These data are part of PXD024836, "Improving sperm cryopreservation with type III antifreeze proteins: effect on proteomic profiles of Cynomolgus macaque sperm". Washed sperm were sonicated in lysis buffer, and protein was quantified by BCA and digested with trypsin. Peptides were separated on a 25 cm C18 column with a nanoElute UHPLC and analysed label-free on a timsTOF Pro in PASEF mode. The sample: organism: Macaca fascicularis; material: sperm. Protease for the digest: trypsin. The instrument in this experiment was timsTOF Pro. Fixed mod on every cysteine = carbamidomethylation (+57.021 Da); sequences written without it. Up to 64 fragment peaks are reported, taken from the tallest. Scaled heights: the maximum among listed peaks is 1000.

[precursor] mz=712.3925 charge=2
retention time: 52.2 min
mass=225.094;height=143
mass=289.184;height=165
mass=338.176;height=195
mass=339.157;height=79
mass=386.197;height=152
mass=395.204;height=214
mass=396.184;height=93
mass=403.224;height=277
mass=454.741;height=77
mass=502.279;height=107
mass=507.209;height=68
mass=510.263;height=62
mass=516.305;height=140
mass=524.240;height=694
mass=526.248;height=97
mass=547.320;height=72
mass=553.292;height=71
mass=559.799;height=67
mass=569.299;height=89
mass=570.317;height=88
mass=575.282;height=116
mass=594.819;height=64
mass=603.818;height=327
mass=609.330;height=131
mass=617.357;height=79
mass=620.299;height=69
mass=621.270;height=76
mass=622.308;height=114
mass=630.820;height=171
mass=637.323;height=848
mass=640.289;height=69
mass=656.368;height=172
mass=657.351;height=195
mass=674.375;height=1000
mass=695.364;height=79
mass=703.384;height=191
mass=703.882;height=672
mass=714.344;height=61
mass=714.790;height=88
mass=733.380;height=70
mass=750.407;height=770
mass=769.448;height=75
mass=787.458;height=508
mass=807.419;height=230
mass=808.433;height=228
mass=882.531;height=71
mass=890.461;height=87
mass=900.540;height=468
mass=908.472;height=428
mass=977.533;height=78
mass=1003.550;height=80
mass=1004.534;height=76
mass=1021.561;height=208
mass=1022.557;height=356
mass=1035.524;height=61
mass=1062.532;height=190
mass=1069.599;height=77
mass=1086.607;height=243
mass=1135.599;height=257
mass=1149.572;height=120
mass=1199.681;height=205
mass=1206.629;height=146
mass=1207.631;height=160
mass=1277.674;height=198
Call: unknown
Neutral mass: 1422.770 Da